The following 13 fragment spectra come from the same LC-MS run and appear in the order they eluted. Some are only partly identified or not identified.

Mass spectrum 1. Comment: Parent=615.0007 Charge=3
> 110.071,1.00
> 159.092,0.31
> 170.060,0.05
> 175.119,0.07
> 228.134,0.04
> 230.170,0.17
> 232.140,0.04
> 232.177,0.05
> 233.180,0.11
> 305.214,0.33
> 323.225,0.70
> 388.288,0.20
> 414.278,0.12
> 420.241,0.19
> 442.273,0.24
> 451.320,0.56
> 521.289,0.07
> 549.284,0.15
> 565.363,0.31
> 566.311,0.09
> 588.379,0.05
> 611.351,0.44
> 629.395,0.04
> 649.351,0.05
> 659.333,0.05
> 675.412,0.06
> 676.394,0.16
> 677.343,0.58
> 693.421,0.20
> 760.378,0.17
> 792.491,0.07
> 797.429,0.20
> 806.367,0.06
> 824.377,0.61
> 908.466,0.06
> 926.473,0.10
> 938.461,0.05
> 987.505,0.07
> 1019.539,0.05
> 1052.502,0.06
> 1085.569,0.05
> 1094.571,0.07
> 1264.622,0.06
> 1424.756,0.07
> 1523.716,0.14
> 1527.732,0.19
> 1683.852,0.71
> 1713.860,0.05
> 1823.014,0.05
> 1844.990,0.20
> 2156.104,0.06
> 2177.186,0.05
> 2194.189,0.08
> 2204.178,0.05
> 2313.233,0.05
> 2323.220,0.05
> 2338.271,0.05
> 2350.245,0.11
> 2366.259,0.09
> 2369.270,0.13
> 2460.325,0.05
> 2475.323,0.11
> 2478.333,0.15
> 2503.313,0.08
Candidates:
#1 [TMTpro]-DEQM[Oxidation]LNVQNK[TMTpro] (confident)
Mass error: +0.0 ppm
Intensity explained: 35%
Cleavage: one end was not made by the enzyme
Residues the ladder does not order: L5-N6
Peak annotations: 305.214 -> cleaved tag | 420.241 -> b1 | 451.320 -> y1 | 521.289 -> a2 | 549.284 -> b2 | 565.363 -> y2 | 649.351 -> a3 | 659.333 -> b3-18 | 675.412 -> y3-18 | 676.394 -> y3-17 | 677.343 -> b3 | 693.421 -> y3 | 760.378 -> b4-64 | 792.491 -> y4 | 806.367 -> b4-18 | 824.377 -> b4 | 987.505 -> b6-64

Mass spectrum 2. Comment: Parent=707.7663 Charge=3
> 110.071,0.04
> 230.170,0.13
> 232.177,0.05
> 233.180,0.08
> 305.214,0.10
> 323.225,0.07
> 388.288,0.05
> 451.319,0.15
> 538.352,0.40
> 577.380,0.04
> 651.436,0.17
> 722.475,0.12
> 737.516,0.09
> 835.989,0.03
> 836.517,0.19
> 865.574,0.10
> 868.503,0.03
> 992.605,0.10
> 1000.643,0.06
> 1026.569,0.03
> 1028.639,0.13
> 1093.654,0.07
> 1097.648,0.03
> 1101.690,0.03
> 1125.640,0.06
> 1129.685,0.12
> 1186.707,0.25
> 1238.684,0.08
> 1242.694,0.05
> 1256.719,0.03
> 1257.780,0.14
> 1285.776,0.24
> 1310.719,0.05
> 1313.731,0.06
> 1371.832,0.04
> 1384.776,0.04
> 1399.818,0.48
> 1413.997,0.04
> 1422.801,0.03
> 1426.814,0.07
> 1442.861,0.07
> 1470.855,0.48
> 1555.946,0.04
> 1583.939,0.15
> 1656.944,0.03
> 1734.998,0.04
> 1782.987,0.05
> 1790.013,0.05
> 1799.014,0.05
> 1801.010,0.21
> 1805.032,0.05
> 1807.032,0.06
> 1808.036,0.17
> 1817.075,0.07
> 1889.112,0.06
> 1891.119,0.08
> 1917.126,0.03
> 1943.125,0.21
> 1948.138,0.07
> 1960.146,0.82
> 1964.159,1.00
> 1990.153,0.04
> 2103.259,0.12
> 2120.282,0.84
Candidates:
#1 [TMTpro]-K[TMTpro]QYTGVNAISK[TMTpro] (confident)
Mass error: -0.2 ppm
Intensity explained: 43%
Source protein: Actin-related protein 3 (Actr3, Q4V7C7)
Cleavage: one end was not made by the enzyme
Residues the ladder does not order: none
Peak annotations: 305.214 -> cleaved tag | 451.319 -> y1 | 538.352 -> y2 | 651.436 -> y3 | 722.475 -> y4 | 737.516 -> b1 | 835.989 -> b10(2+) | 836.517 -> y5 | 865.574 -> b2 | 992.605 -> y7 | 1000.643 -> a3 | 1028.639 -> b3 | 1093.654 -> y8 | 1101.690 -> a4 | 1129.685 -> b4 | 1186.707 -> b5 | 1256.719 -> y9 | 1257.780 -> a6 | 1285.776 -> b6 | 1371.832 -> a7 | 1384.776 -> y10 | 1399.818 -> b7 | 1442.861 -> a8 | 1470.855 -> b8 | 1555.946 -> a9 | 1583.939 -> b9

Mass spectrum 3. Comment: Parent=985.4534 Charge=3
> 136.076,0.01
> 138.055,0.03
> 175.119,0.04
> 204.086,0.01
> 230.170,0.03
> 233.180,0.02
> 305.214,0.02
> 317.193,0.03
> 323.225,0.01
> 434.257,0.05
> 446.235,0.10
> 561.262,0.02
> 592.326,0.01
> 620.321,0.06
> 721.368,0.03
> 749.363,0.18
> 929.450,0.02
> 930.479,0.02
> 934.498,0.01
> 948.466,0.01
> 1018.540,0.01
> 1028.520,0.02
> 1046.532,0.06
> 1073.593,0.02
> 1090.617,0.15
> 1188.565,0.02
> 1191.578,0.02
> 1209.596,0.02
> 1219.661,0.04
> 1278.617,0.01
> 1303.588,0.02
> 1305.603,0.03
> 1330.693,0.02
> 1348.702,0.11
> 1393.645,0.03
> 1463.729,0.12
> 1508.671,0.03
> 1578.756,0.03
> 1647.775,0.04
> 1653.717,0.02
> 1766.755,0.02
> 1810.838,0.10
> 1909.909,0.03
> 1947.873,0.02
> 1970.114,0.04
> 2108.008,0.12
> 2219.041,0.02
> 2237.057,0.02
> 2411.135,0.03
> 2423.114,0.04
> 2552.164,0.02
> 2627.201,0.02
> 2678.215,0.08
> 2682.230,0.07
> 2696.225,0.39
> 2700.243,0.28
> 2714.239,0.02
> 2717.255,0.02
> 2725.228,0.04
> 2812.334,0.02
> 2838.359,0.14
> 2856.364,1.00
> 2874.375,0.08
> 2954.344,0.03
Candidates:
#1 [TMTpro]-EGEEPTVYS[Phospho]DDEEPK[TMTpro]DEAAR (confident)
Mass error: +0.7 ppm
Intensity explained: 42%
Source protein: Membrane-associated progesterone receptor component 1 (Pgrmc1, P70580)
Residues the ladder does not order: G2-E3, P5-V7, P14-K15
Peak annotations: 136.076 -> Imm-Y | 175.119 -> y1 | 305.214 -> cleaved tag | 317.193 -> y3 | 434.257 -> b1 | 446.235 -> y4 | 561.262 -> y5 | 592.326 -> a3 | 620.321 -> b3 | 721.368 -> a4 | 749.363 -> b4 | 929.450 -> b6-18 | 1018.540 -> a7 | 1028.520 -> b7-18 | 1046.532 -> b7 | 1073.593 -> y7-17 | 1090.617 -> y7 | 1191.578 -> b8-18 | 1209.596 -> b8 | 1219.661 -> y8 | 1278.617 -> b9-98 | 1330.693 -> y9-18 | 1348.702 -> y9 | 1393.645 -> b10-98 | 1463.729 -> y10 | 1508.671 -> b11-98 | 1578.756 -> y11 | 1647.775 -> y12-98 | 1766.755 -> b13-98 | 1810.838 -> y13-98 | 1909.909 -> y14-98 | 2108.008 -> y16-98 | 2237.057 -> y17-98 | 2411.135 -> b16-98 | 2423.114 -> y19-98 | 2682.230 -> b19-98 | 2954.344 -> parent

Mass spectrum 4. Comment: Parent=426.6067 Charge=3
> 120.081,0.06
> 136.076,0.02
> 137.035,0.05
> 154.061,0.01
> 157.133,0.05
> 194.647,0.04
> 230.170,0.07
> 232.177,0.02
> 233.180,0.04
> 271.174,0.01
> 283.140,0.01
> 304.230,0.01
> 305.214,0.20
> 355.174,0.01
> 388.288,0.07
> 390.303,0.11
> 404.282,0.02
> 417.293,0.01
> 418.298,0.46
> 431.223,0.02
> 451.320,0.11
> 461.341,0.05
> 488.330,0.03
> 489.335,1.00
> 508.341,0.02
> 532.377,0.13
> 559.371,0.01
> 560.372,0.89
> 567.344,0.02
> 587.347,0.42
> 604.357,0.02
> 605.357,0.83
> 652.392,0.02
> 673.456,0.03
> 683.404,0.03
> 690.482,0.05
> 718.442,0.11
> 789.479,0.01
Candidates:
#1 [TMTpro]-LAALN[Ammonia-loss]GK[TMTpro] (fairly confident)
Mass error: -1.4 ppm
Intensity explained: 86%
Source protein: Neural cell adhesion molecule 1 (Ncam1, P13596)
Residues the ladder does not order: none
Peak annotations: 305.214 -> cleaved tag | 390.303 -> a1 | 418.298 -> b1 | 451.320 -> y1 | 461.341 -> a2 | 489.335 -> b2 | 508.341 -> y2 | 532.377 -> a3 | 560.372 -> b3 | 587.347 -> y3-18 | 605.357 -> y3 | 673.456 -> b4 | 718.442 -> y4 | 789.479 -> y5

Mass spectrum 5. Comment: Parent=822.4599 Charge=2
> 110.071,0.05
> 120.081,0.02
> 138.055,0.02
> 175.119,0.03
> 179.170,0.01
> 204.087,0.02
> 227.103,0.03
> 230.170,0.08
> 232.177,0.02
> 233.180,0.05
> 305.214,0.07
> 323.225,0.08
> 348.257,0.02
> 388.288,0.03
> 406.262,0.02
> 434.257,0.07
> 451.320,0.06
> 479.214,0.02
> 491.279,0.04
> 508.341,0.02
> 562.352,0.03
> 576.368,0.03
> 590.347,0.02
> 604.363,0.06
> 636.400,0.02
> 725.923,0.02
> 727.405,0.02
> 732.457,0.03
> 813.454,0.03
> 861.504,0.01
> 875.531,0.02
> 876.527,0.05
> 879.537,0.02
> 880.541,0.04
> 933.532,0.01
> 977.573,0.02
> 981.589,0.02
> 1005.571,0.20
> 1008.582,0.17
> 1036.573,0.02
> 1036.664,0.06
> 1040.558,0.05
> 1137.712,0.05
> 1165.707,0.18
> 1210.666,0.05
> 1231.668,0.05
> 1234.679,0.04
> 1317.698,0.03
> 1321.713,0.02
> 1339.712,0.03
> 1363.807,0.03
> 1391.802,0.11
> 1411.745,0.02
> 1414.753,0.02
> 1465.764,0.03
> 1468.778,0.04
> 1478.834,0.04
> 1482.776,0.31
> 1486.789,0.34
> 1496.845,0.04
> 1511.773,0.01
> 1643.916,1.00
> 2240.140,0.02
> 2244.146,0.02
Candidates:
#1 [TMTpro]-EGIK[TMTpro]EPESF (confident)
Mass error: -0.7 ppm
Intensity explained: 46%
Source protein: Reticulon-4 (Rtn4, Q9JK11)
Cleavage: one end was not made by the enzyme
Residues the ladder does not order: P6-E7
Peak annotations: 120.081 -> Imm-F | 305.214 -> cleaved tag | 406.262 -> a1 | 434.257 -> b1 | 479.214 -> y4 | 491.279 -> b2 | 576.368 -> a3 | 604.363 -> b3 | 813.454 -> parent-18(2+) | 1036.664 -> b4 | 1040.558 -> y6 | 1137.712 -> a5 | 1165.707 -> b5 | 1210.666 -> y8 | 1363.807 -> a7 | 1391.802 -> b7 | 1478.834 -> b8 | 1643.916 -> parent

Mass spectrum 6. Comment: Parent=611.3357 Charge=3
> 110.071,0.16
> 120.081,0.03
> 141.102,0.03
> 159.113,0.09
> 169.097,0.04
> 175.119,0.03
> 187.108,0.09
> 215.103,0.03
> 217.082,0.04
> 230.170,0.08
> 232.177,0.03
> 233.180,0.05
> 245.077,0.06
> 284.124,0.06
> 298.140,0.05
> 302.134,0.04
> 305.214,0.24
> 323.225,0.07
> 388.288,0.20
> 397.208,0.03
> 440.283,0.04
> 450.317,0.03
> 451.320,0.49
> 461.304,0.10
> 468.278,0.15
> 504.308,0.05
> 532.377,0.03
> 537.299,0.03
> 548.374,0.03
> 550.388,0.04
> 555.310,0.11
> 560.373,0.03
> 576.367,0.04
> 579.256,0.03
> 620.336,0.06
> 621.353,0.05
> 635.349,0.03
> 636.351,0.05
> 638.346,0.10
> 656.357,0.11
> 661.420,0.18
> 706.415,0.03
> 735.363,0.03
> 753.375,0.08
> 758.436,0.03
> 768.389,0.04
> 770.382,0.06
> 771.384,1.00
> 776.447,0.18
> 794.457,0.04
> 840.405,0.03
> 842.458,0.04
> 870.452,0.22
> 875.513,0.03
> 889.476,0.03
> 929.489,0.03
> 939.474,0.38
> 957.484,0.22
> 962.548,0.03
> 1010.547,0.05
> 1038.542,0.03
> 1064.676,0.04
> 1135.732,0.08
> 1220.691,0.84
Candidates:
#1 [TMTpro]-YSTDVSVDE[Dehydrated]VK[TMTpro] (leaning)
#2 [TMTpro]-YSTDVSVD[Dehydrated]EVK[TMTpro] (doubtful)
Source protein: Glutamate dehydrogenase 1, mitochondrial (Glud1, P10860)
Peak annotations, assuming the first: 159.113 -> internal-VS-28 | 169.097 -> internal-VS-18 | 187.108 -> internal-VS | 215.103 -> internal-DV | 217.082 -> internal-TD | 284.124 -> internal-DVS-18 | 302.134 -> internal-DVS | 305.214 -> cleaved tag | 440.283 -> a1 | 451.320 -> y1 | 468.278 -> b1 | 532.377 -> y2-18 | 537.299 -> b2-18 | 550.388 -> y2 | 555.310 -> b2 | 638.346 -> b3-18 | 656.357 -> b3 | 661.420 -> y3 | 753.375 -> b4-18 | 758.436 -> y4-18 | 771.384 -> b4 | 776.447 -> y4 | 842.458 -> a5 | 870.452 -> b5 | 875.513 -> y5 | 929.489 -> a6 | 939.474 -> b6-18 | 957.484 -> b6 | 962.548 -> y6 | 1038.542 -> b7-18

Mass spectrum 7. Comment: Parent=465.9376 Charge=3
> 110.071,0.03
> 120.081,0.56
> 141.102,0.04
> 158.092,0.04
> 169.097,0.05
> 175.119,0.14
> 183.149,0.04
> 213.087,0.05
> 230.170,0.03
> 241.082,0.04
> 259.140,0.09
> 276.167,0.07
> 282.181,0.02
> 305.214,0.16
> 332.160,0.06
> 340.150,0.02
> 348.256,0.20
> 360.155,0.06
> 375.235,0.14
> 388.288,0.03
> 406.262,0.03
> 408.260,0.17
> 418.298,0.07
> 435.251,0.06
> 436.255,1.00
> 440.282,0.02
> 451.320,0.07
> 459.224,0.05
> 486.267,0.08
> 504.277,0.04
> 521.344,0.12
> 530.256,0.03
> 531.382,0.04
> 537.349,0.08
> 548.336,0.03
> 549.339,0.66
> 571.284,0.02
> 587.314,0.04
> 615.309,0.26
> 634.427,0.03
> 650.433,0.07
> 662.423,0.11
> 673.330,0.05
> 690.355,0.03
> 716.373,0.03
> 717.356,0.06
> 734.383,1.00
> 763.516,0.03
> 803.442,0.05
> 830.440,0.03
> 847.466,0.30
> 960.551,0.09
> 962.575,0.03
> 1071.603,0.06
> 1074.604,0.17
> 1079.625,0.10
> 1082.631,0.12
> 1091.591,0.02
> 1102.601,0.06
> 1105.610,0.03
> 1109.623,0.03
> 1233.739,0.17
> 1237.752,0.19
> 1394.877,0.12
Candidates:
#1 [TMTpro]-MLLFT[Dehydrated]EVTR (fairly confident)
#2 [TMTpro]-MLLFTE[Dehydrated]VTR (doubtful)
Mass error: -0.5 ppm
Intensity explained: 66%
Source protein: Rab GDP dissociation inhibitor beta (Gdi2, P50399)
Residues the ladder does not order: none
Peak annotations, assuming the first: 120.081 -> Imm-F | 158.092 -> y1-17 | 175.119 -> y1 | 213.087 -> internal-T[Dehydrated]E | 259.140 -> y2-17 | 276.167 -> y2 | 305.214 -> cleaved tag | 360.155 -> internal-FT[Dehydrated]E | 375.235 -> y3 | 408.260 -> a1 | 436.255 -> b1 | 459.224 -> internal-FT[Dehydrated]EV | 486.267 -> y4-18 | 504.277 -> y4 | 521.344 -> a2 | 549.339 -> b2 | 587.314 -> y5 | 634.427 -> a3 | 662.423 -> b3 | 716.373 -> y6-18 | 717.356 -> y6-17 | 734.383 -> y6 | 830.440 -> y7-17 | 847.466 -> y7 | 960.551 -> y8

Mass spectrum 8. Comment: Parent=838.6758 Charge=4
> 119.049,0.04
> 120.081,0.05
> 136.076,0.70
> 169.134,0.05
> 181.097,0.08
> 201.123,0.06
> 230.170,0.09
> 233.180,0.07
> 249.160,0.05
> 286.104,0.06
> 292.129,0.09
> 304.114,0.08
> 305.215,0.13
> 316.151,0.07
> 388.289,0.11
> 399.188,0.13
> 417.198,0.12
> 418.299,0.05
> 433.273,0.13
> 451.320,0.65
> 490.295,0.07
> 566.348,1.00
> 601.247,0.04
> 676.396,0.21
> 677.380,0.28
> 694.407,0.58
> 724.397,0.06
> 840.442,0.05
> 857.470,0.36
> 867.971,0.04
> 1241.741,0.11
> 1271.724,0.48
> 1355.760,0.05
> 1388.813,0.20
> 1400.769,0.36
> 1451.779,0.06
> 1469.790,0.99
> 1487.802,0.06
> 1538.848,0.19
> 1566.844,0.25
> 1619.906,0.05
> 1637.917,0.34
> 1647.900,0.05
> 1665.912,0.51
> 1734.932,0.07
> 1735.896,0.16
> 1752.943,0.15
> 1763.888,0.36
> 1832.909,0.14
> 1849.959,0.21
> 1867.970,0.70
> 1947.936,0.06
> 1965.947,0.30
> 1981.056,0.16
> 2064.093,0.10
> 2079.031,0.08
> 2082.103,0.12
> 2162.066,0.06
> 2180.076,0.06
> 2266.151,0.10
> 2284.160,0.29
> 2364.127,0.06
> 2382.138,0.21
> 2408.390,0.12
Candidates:
#1 [TMTpro]-QGFSDK[TMTpro]ES[Phospho]PVSDLTSDLYQDK[TMTpro] (leaning)
#2 [TMTpro]-QGFSDK[TMTpro]ESPVS[Phospho]DLTSDLYQDK[TMTpro] (doubtful)
Source protein: Microtubule-associated protein 1B (Map1b, P15205)
Peak annotations, assuming the first: 120.081 -> Imm-F | 136.076 -> Imm-Y | 286.104 -> internal-TSD-18 | 292.129 -> internal-YQ | 304.114 -> internal-TSD | 305.215 -> cleaved tag | 316.151 -> internal-SDL | 399.188 -> internal-PVSD | 417.198 -> internal-SDLT | 433.273 -> b1 | 451.320 -> y1 | 490.295 -> b2 | 566.348 -> y2 | 676.396 -> y3-18 | 677.380 -> y3-17 | 694.407 -> y3 | 724.397 -> b4 | 840.442 -> y4-17 | 857.470 -> y4 | 1271.724 -> b6 | 1400.769 -> b7 | 1469.790 -> b8-98 | 1566.844 -> b9-98 | 1665.912 -> b10-98 | 1735.896 -> a10 | 1752.943 -> b11-98 | 1763.888 -> b10 | 1832.909 -> b11-18 | 1867.970 -> b12-98 | 1947.936 -> b12-18 | 1965.947 -> b12 | 1981.056 -> b13-98 | 2079.031 -> b13 | 2082.103 -> b14-98 | 2162.066 -> b14-18 | 2180.076 -> b14 | 2284.160 -> b16-98 | 2364.127 -> b16-18 | 2382.138 -> b16

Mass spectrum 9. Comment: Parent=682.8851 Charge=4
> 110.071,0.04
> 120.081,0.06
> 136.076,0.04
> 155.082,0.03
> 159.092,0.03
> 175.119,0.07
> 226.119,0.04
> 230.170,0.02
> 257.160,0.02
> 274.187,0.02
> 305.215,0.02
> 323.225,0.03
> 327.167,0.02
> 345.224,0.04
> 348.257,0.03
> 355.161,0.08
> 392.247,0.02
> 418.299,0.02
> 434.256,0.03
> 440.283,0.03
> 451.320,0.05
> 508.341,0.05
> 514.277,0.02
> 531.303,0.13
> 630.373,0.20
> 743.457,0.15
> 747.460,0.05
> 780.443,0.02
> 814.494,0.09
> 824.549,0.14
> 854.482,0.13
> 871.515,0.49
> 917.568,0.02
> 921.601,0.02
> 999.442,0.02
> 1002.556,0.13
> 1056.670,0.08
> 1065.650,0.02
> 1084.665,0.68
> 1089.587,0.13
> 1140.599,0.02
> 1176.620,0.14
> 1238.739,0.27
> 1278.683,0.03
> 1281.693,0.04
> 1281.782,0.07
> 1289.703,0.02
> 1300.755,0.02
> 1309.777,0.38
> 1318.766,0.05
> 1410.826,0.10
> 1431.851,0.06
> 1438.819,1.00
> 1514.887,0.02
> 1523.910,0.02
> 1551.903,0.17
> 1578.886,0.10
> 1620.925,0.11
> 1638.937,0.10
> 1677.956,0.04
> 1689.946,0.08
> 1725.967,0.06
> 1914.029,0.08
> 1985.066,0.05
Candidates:
#1 [TMTpro]-SK[TMTpro]PYPGAELSSMGAIVWAVR selected as M+1 (confident)
Intensity explained: 85%
Residues the ladder does not order: P5-G6
Peak annotations: 136.076 -> Imm-Y | 155.082 -> internal-PG | 159.092 -> Imm-W | 175.119 -> y1 | 226.119 -> internal-PGA | 257.160 -> y2-17 | 274.187 -> y2 | 305.215 -> cleaved tag | 345.224 -> y3 | 355.161 -> internal-PGAE | 392.247 -> b1 | 514.277 -> y4-17 | 531.303 -> y4 | 630.373 -> y5 | 743.457 -> y6 | 814.494 -> y7 | 824.549 -> b2 | 854.482 -> y8-17 | 871.515 -> y8 | 921.601 -> b3 | 1002.556 -> y9 | 1056.670 -> a4 | 1084.665 -> b4 | 1089.587 -> y10 | 1176.620 -> y11 | 1238.739 -> b6 | 1281.782 -> a7 | 1289.703 -> y12 | 1309.777 -> b7 | 1410.826 -> a8 | 1438.819 -> b8 | 1523.910 -> a9 | 1551.903 -> b9 | 1620.925 -> b10-18 | 1638.937 -> b10 | 1725.967 -> b11 | 1914.029 -> b13 | 1985.066 -> b14

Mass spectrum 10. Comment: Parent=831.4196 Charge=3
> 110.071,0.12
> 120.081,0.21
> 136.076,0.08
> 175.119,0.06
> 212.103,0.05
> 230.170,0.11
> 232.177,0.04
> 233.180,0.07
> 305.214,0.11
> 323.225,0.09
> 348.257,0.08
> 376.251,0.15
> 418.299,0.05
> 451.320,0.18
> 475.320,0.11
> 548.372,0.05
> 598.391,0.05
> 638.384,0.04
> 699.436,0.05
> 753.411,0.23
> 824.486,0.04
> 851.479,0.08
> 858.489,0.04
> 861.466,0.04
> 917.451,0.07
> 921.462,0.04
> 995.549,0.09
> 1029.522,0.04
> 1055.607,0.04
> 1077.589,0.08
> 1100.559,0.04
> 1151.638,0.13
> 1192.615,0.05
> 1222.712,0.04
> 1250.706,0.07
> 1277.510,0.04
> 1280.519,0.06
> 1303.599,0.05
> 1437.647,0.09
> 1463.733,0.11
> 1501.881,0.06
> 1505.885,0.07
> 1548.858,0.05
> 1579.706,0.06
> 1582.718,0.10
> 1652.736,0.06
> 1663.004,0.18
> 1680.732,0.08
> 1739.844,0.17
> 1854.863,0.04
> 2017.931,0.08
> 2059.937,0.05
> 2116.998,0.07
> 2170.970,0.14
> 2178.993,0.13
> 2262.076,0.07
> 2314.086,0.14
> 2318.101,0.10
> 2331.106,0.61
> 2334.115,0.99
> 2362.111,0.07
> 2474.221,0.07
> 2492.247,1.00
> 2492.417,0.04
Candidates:
#1 [TMTpro]-AVYDFEAAEDNELTFK[TMTpro] with a sodium ion in place of a proton (+21.982 Da); the site is not settled (fairly confident)
Source protein: RCG55706 (Stam, A0A0G2K9W6)
Peak annotations: 120.081 -> Imm-F | 136.076 -> Imm-Y | 305.214 -> cleaved tag | 348.257 -> a1 | 376.251 -> b1 | 451.320 -> y1 | 475.320 -> b2 | 598.391 -> y2 | 638.384 -> b3 | 699.436 -> y3 | 753.411 -> b4 | 1029.522 -> b6 | 1055.607 -> y6 | 1100.559 -> b7 | 1192.615 -> y7 | 1437.647 -> b10 | 1463.733 -> y10 | 1652.736 -> a12 | 1680.732 -> b12 | 1739.844 -> y12 | 1854.863 -> y13 | 2017.931 -> y14 | 2116.998 -> y15 | 2492.247 -> parent

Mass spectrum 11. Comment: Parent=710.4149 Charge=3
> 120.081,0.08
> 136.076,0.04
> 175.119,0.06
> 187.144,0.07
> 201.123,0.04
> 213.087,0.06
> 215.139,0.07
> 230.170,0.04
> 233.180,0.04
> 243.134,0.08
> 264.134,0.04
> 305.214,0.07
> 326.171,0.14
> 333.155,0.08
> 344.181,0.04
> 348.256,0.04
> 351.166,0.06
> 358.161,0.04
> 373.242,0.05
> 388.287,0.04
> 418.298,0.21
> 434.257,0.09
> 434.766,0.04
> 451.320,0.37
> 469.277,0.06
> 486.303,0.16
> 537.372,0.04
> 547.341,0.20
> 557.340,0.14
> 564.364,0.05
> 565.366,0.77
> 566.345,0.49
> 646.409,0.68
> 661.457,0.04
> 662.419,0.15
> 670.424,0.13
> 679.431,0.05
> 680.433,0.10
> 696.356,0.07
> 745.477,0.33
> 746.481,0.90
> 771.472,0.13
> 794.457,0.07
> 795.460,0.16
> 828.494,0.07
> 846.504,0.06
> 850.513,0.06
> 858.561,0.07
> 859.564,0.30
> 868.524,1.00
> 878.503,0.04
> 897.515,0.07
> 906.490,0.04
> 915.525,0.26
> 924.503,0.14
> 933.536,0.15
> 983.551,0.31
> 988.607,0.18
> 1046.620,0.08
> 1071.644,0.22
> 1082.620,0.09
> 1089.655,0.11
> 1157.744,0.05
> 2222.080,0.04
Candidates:
#1 [TMTpro]-LFPPSSLVDPTLAPLTR selected as M+1 (confident)
Intensity explained: 44%
Residues the ladder does not order: P4-S5, P14-T16
Peak annotations: 120.081 -> Imm-F | 175.119 -> y1 | 187.144 -> internal-TL-28 | 201.123 -> internal-SL | 213.087 -> internal-DP | 215.139 -> internal-TL | 305.214 -> cleaved tag | 418.298 -> b1 | 434.766 -> y8(2+) | 469.277 -> y4-17 | 486.303 -> y4 | 537.372 -> a2 | 557.340 -> y5 | 565.366 -> b2 | 662.419 -> b3 | 670.424 -> y6 | 771.472 -> y7 | 828.494 -> b5-18 | 846.504 -> b5 | 850.513 -> y8-18 | 868.524 -> y8 | 915.525 -> b6-18 | 933.536 -> b6 | 983.551 -> y9 | 1046.620 -> b7 | 1082.620 -> y10

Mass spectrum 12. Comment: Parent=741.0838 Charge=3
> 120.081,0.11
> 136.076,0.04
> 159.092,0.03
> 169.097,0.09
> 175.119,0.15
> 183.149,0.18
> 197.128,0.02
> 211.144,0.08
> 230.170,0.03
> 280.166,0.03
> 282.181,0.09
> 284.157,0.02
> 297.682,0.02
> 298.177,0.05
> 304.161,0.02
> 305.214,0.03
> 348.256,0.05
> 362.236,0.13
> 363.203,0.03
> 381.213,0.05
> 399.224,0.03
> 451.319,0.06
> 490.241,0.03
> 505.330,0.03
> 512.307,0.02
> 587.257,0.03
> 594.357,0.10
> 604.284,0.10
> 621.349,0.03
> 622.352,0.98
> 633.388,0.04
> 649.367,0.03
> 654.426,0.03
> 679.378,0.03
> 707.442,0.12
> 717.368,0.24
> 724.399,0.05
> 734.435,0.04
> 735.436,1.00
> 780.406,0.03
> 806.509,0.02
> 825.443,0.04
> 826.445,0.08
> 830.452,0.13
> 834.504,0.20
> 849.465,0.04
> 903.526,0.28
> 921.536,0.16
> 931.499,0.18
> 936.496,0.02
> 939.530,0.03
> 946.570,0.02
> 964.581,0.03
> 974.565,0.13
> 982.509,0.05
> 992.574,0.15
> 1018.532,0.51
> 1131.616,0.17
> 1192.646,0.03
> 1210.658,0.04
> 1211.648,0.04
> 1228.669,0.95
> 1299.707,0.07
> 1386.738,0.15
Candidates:
#1 [TMTpro]-GPYLVSAPLSTIINWER selected as M+1 (confident)
Intensity explained: 87%
Residues the ladder does not order: P2-Y3
Peak annotations: 136.076 -> Imm-Y | 159.092 -> Imm-W | 169.097 -> internal-AP | 175.119 -> y1 | 183.149 -> internal-PL-28 | 211.144 -> internal-PL | 280.166 -> internal-PLS-18 | 282.181 -> internal-APL | 298.177 -> internal-PLS | 304.161 -> y2 | 305.214 -> cleaved tag | 362.236 -> b1 | 399.224 -> internal-PLST | 490.241 -> y3 | 512.307 -> internal-PLSTI | 587.257 -> y4-17 | 594.357 -> a3 | 604.284 -> y4 | 622.352 -> b3 | 707.442 -> a4 | 717.368 -> y5 | 735.436 -> b4 | 806.509 -> a5 | 830.452 -> y6 | 834.504 -> b5 | 903.526 -> b6-18 | 921.536 -> b6 | 931.499 -> y7 | 964.581 -> a7 | 974.565 -> b7-18 | 992.574 -> b7 | 1018.532 -> y8 | 1131.616 -> y9 | 1210.658 -> y10-18 | 1211.648 -> y10-17 | 1228.669 -> y10 | 1299.707 -> y11 | 1386.738 -> y12

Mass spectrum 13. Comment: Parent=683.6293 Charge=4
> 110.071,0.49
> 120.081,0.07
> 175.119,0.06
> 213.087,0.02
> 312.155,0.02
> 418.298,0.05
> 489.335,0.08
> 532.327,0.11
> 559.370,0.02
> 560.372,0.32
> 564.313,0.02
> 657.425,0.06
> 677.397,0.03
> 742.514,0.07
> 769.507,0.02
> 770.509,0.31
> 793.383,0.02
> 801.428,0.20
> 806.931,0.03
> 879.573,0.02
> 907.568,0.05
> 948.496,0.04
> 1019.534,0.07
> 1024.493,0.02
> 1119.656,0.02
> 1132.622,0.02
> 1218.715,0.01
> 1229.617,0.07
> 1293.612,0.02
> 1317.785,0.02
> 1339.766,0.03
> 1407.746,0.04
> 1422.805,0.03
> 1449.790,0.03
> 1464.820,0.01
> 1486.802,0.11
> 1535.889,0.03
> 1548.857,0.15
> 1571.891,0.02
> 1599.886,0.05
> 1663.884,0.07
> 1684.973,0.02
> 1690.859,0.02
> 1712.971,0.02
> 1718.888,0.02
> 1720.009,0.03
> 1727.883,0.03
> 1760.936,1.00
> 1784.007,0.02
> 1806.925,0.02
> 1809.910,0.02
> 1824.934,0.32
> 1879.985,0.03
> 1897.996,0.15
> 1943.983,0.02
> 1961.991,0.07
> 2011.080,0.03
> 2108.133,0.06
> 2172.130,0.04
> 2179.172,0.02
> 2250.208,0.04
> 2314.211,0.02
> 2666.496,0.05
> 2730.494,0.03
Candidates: no reliable match

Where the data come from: Source species: Rattus norvegicus. The digest was prepared with trypsin. Acquisition was done on Q Exactive HF.